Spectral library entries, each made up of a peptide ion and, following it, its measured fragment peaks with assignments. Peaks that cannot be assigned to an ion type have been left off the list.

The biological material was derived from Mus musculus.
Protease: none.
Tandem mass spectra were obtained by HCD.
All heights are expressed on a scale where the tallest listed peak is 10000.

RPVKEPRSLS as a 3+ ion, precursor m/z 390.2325
559.320 10000 <y(5)>, 305.687 5126 <b(5)++>, 106.050 4428 <y(1)>,
353.230 3985 <b(3)>, 254.161 3004 <b(2)>, 481.325 2841 <b(4)>,
296.682 2610 <b(5)-H2O++>, 102.055 2130 <imm. E>, 532.323 2107 <b(9)++>,
384.228 1668 <precursor-H2O+++>, 688.363 1577 <y(6)>, 280.164 1384 <y(5)++>,
325.235 1126 <a(3)>, 610.367 952 <b(5)>, 475.780 890 <b(8)++>,
335.219 764 <b(3)-H2O>, 454.279 713 <int PRSL>
Match confidence: confident, 99%

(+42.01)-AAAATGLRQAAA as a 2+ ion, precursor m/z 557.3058
256.129 10000 <b(3)>, 185.092 9868 <b(2)>, 787.442 5264 <y(8)>,
686.394 4382 <y(7)>, 858.479 4048 <y(9)>, 327.166 3203 <b(4)>,
228.134 1853 <a(3)>, 161.092 1694 <y(2)>, 840.468 1534 <y(9)-H2O>,
953.516 1272 <b(10)>, 143.082 1146 <y(2)-H2O>, 516.289 1146 <y(5)>,
769.430 999 <y(8)-H2O>, 428.214 931 <b(5)>, 101.071 880 <imm. Q>,
882.478 814 <b(9)>, 420.738 799 <y(9)-H2O++>
Match confidence: confident, 99%

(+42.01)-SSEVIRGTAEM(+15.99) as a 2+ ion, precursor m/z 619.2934
166.053 10000 <y(1)>, 793.387 3983 <y(7)>, 1072.527 3939 <b(10)>,
346.125 3707 <b(3)>, 102.055 3620 <a(1)>, 277.085 3441 <y(2)-H2O>,
217.082 3366 <b(2)>, 199.071 3330 <b(2)-H2O>, 892.455 2708 <y(8)>,
943.485 2666 <b(9)>, 328.114 2466 <b(3)-H2O>, 680.303 2440 <y(6)>,
714.378 2081 <b(6)>, 295.096 1584 <y(2)>, 445.193 1571 <b(4)>,
729.389 1455 <y(7)-CH4SO>, 915.489 1325 <a(9)>, 872.447 1209 <b(8)>,
828.457 1084 <y(8)-CH4SO>, 130.050 1039 <b(1)>
Match confidence: confident, 99%

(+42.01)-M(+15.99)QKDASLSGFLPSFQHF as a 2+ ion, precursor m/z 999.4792
762.358 10000 <y(6)>, 303.146 5757 <y(2)>, 110.072 3325 <imm. H>,
190.054 2769 <b(1)>, 120.081 2500 <imm. F>, 1166.565 2372 <y(10)>,
875.442 1876 <y(7)>, 597.279 1783 <int PSFQH>, 967.478 1688 <precursor-CH4SO++>,
460.220 1655 <int PSFQ>, 561.234 1611 <b(4)>, 1079.533 1588 <y(9)>,
1366.682 1315 <y(12)>, 497.236 1276 <b(4)-CH4SO>, 1552.747 1261 <y(14)>,
632.272 1102 <b(5)>, 257.161 1100 <int QK>, 414.178 1086 <y(3)-NH3>,
285.135 1069 <y(2)-H2O>, 1279.651 975 <y(11)>, 1437.719 963 <y(13)>,
1236.596 931 <b(11)>, 318.112 862 <b(2)>, 413.194 851 <y(3)-H2O>,
254.114 849 <b(2)-CH4SO>, 578.273 732 <y(4)>, 744.349 707 <y(6)-H2O>,
568.274 698 <b(5)-CH4SO>, 665.306 697 <y(5)>, 431.205 641 <y(3)>,
990.470 573 <precursor-H2O++>, 1218.586 462 <b(11)-H2O>, 701.294 455 <b(6)-H2O>,
719.303 451 <b(6)>, 1022.508 443 <y(8)>, 896.444 430 <y(16)-NH3++>
Match confidence: confident, 99%

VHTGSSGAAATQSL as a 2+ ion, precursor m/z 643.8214
219.134 10000 <y(2)>, 230.114 7344 <int TQ>, 237.135 7012 <b(2)>,
839.401 6909 <b(10)>, 768.364 6431 <b(9)>, 132.102 4553 <y(1)>,
697.327 4160 <b(8)>, 329.182 3855 <y(3)-H2O>, 461.723 2942 <b(11)-H2O++>,
384.686 2908 <b(9)++>, 922.439 2512 <b(11)-H2O>, 420.204 2142 <b(10)++>,
940.449 2117 <b(11)>, 216.098 1799 <int QS>, 1068.508 1743 <b(12)>,
569.268 1711 <b(6)>, 338.183 1605 <b(3)>, 201.124 1604 <y(2)-H2O>,
347.193 1600 <y(3)>, 317.146 1554 <int TQS>, 212.103 1439 <int TQ-H2O>,
155.082 1415 <int AT-H2O>, 679.317 1364 <b(8)-H2O>, 750.354 1322 <b(9)-H2O>,
198.088 1295 <int QS-H2O>, 110.072 1265 <imm. H>, 330.166 1230 <y(3)-NH3>,
470.727 1230 <b(11)++>, 821.391 1222 <b(10)-H2O>, 525.753 1088 <b(12)-H2O++>,
173.092 1059 <int AT>, 349.167 1031 <b(8)++>, 430.230 989 <y(4)-H2O>,
1050.498 981 <y(12)>, 448.241 906 <y(4)>, 299.135 892 <int TQS-H2O>,
431.214 833 <y(4)-NH3>, 209.140 821 <a(2)>, 578.274 793 <b(13)++>,
669.332 748 <a(8)>, 145.061 743 <int GS>
Match confidence: confident, 99%